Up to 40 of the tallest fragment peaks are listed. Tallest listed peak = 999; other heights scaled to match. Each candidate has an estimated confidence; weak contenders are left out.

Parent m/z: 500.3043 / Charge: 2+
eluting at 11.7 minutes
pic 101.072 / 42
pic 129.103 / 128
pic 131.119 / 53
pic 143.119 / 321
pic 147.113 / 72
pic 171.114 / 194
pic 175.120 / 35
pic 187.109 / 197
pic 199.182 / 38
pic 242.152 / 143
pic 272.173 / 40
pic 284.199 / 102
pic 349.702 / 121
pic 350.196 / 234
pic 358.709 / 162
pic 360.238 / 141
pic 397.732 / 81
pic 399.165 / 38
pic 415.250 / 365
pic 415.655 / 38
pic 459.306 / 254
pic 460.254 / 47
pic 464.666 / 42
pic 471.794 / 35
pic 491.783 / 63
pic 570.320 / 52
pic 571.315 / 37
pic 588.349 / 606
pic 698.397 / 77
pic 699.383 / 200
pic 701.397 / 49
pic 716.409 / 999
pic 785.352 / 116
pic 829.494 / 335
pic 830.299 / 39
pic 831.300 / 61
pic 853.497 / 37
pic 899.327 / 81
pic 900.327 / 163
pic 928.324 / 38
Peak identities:
147.113	y(1)
360.238	y(3)
459.306	y(4)
588.349	y(5)
716.409	y(6)
358.709	y(6) 2+
829.494	y(7)
415.250	y(7) 2+
471.794	y(8) 2+
171.114	b(2)
284.199	b(3)
853.497	b(8)
129.103	y(1)-H2O
698.397	y(6)-H2O
699.383	y(6)-NH3
349.702	y(6)-H2O 2+
350.196	y(6)-NH3 2+
143.119	a(2)
242.152	int(IQ)
101.072	imm Q
Likeliest peptide: GLIQEVGRK
Assignment confidence: almost certain
Modifications: none | Chemical formula: C43H78N14O13 | Calculated monoisotopic mass: 998.5873 Da | Error: +6.8 ppm | Backbone bonds with an ion: 7 of 8 | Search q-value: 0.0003 | From protein: Segregation and condensation protein B (scpB, A0A8S0WGP9) | Taxon: Acididesulfobacillus acetoxydans

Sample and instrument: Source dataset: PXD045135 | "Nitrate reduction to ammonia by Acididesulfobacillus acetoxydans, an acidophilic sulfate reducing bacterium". organism=Acididesulfobacillus acetoxydans. Conditions of this sample: strain: DSM 29876; material: cells; medium: anoxic basal medium with glycerol and yeast extract; time: mid-exponential phase; treatment: nitrate as electron acceptor (20 mM nitrate). The digesting enzyme was trypsin. The fragmentation method was HCD, and the measurements were made on Orbitrap Exploris 480.